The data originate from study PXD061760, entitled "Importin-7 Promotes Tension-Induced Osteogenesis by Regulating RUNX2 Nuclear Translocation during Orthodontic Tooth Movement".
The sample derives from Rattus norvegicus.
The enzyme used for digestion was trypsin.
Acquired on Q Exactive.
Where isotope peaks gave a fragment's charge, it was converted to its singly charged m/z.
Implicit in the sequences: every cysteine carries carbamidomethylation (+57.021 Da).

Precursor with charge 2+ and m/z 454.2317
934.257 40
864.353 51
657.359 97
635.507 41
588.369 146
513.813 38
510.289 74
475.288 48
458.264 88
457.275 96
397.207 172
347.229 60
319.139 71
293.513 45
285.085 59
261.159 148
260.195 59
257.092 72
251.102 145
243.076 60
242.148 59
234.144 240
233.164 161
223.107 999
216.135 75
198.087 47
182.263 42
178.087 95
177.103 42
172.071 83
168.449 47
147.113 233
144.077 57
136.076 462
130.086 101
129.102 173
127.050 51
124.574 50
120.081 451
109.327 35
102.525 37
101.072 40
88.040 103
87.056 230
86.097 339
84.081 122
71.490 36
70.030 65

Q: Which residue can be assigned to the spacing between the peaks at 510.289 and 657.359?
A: The residue matching the gap of 147.070 is phenylalanine (F), residue mass 147.068.

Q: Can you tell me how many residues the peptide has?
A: 7 residues.

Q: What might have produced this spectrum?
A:
1. SYFIYSK [very likely]
2. SYFLYSK [long shot]
The I/L forms fit the peaks equally well.

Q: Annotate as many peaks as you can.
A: 84.081: Imm-K-NH3, 86.097: Imm-L/I, 120.081: Imm-F, 129.102: y1-H2O, 130.086: y1-NH3, 136.076: Imm-Y, 147.113: y1, 216.135: y2-H2O, 223.107: a2, 233.164: internal-FI-CO, 234.144: y2, 251.102: b2, 261.159: internal-FI, 397.207: y3, 510.289: y4, 657.359: y5

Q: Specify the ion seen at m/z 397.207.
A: m/z 397.207 is labelled y3, which refers to the last 3 residues (YSK), charge 1+.

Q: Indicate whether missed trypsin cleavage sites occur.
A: Missed cleavages: none.

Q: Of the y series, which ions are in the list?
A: y1, y2, y3, y4 and y5.

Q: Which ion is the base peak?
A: The ion a2 gives the peak at m/z 223.107; it corresponds to the first 2 residues (SY), charge 1+, minus CO.